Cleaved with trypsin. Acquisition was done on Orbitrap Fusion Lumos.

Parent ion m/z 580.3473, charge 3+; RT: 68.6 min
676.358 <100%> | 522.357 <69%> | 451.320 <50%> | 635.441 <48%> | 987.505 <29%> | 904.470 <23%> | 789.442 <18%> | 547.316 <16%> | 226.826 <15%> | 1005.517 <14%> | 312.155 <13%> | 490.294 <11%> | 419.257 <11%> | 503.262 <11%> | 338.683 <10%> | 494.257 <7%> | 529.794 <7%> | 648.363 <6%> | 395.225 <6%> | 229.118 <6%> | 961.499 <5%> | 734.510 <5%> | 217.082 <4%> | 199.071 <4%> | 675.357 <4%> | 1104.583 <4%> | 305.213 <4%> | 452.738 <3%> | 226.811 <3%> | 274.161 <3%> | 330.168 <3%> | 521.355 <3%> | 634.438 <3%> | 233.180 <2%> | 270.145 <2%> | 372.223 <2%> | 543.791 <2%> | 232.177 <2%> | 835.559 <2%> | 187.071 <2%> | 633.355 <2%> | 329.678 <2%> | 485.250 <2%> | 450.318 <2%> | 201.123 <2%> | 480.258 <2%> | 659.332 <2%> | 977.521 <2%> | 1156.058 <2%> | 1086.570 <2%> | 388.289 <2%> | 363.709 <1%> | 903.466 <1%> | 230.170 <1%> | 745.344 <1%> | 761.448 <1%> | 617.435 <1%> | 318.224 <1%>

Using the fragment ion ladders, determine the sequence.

The 3+ precursor at m/z 580.3473 corresponds to a neutral mass of 1738.020 Da.

y series, reading in from the C-terminus, initial value water plus a proton (19.018):
y1 451.320: +432.302 = K(+304.21)
y2 522.357: +71.037 = A
y3 635.441: +113.084 = L/I
y4 734.510: +99.069 = V
y5 835.559: +101.049 = T
Step from the final y ion to the whole peptide (MH+): 903.47 = an unassigned stretch

We read the b series from the N-terminus, starting from a proton (1.007):
b1 419.257: +418.250 = N with the terminal +304.21
b2 490.294: +71.037 = A
b3 547.316: +57.022 = G
b4 676.358: +129.042 = E
b5 789.442: +113.084 = L/I
b6 904.470: +115.028 = D
b7 1005.517: +101.047 = T
b8 1104.583: +99.066 = V
Step from the last b ion to MH+ less water: 616.43 = an unassigned stretch

The matched peptide is (tmtpro)-NAGELDTVLAK(tmtpro), calculated mass 1738.012 Da. These steps cannot tell L from I.

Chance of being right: 0.99
Peak annotations:
451.320	y1
522.357	y2
635.441	y3
318.224	y3^2+
734.510	y4
835.559	y5
419.257	b1
490.294	b2
547.316	b3
676.358	b4
789.442	b5
904.470	b6
1005.517	b7
1104.583	b8
617.435	y3-18
659.332	b4-17
987.505	b7-18
1086.570	b8-18
648.363	a4
761.448	a5
977.521	a7
187.071	int(GE)
199.071	int(DT-18)
201.123	int(TV)
217.082	int(DT)
229.118	int(LD)
312.155	int(LDT-18)
330.168	int(LDT)
305.213	cleaved tag